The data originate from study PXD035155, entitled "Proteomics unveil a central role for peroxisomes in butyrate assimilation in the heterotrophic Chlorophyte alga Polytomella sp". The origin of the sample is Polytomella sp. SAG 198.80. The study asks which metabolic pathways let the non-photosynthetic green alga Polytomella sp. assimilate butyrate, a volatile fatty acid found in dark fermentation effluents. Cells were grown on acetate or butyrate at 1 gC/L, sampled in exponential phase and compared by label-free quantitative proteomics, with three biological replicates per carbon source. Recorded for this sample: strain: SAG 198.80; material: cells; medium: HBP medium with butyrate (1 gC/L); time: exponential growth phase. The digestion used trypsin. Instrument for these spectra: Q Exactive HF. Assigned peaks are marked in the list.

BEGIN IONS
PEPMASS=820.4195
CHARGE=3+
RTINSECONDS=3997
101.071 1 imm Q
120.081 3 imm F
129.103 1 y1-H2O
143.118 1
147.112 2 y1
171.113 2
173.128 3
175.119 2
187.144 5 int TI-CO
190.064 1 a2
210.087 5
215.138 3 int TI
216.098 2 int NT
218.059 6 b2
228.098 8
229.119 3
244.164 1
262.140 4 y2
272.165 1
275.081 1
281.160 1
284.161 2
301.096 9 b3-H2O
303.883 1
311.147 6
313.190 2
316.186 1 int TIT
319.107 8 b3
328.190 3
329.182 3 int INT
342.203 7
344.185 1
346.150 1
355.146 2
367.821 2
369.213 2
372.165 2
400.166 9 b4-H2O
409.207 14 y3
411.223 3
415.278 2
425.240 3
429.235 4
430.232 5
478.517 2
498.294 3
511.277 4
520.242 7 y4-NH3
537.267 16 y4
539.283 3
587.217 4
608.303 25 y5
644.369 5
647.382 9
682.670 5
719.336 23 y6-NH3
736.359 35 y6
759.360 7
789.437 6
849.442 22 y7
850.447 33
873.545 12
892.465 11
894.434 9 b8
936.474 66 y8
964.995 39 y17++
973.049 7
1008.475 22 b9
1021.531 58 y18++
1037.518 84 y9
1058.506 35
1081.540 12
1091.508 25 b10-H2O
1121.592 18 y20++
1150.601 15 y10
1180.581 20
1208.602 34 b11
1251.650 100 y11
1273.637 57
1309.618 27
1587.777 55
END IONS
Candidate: GC(cam)TVLDIINTVTITSIQAQFDK with a sodium ion in place of a proton (+21.982 Da); the site is not settled
How sure: 0.90
Next best: nothing close
Protein match: Phosphate acetyltransferase (PPAR00522_LOCUS16379, A0A7S0VCB8)
Measured neutral mass: 2458.237 Da